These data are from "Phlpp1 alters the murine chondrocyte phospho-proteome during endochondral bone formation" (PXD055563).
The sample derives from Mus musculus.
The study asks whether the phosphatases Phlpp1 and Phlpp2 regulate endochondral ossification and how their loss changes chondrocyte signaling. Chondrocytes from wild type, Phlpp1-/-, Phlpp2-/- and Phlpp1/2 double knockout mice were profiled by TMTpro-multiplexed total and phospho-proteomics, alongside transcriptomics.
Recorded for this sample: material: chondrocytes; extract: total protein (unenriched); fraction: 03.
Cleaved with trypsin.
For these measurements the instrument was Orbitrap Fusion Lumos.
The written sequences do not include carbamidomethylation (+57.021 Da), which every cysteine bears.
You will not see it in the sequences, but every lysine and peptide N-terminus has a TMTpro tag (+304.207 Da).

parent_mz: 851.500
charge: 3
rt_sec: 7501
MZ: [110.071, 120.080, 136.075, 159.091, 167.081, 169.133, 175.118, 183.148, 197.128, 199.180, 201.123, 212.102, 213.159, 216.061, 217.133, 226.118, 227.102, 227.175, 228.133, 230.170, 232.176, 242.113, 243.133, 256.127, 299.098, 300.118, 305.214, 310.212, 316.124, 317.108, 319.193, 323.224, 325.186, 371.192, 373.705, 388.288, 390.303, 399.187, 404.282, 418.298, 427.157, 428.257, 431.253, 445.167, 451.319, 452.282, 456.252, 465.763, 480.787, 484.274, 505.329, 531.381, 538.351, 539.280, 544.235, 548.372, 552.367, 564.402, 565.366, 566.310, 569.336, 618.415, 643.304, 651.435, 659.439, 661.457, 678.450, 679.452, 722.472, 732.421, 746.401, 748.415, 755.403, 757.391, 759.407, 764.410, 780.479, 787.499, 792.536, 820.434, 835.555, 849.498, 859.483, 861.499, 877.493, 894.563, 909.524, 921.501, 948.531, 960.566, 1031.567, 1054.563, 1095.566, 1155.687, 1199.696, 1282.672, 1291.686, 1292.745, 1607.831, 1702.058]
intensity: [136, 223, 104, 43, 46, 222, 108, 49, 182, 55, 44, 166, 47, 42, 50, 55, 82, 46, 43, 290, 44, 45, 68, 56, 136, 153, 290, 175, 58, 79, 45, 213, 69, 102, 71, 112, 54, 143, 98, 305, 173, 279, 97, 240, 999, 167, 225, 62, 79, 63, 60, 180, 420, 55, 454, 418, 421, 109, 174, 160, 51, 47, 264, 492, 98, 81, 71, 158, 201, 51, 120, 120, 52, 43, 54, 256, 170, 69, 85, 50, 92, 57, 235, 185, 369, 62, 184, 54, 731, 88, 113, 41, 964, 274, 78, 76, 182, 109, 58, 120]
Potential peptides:
  SSSPTIAM(+15.99)PVLLEALALSK	secure, 99%
Mods: oxidation on M8; Calculated monoisotopic mass: 2551.4792 Da; Matched intensity: 37%; Bond coverage: 11 of 18; Protein: Anaphase-promoting complex subunit 5 (Anapc5, Q8BTZ4); Position in protein: 579-597; Protein's organism: Mus musculus; Neutral mass: 2551.478 Da; Residues whose order the peaks leave open: S1-S3, P4-T5, P9-V10, L11-A14
Annotation:
m/z 305.214: tag ion
m/z 310.212: internal PVL
m/z 451.319: y1
m/z 538.351: y2
m/z 566.310: b3
m/z 651.435: y3
m/z 722.472: y4
m/z 746.401: b5-H2O
m/z 764.410: b5
m/z 835.555: y5
m/z 849.498: a6
m/z 859.483: b6-H2O
m/z 877.493: b6
m/z 948.531: b7
m/z 1031.567: b8-CH4SO
m/z 1095.566: b8
m/z 1291.686: b10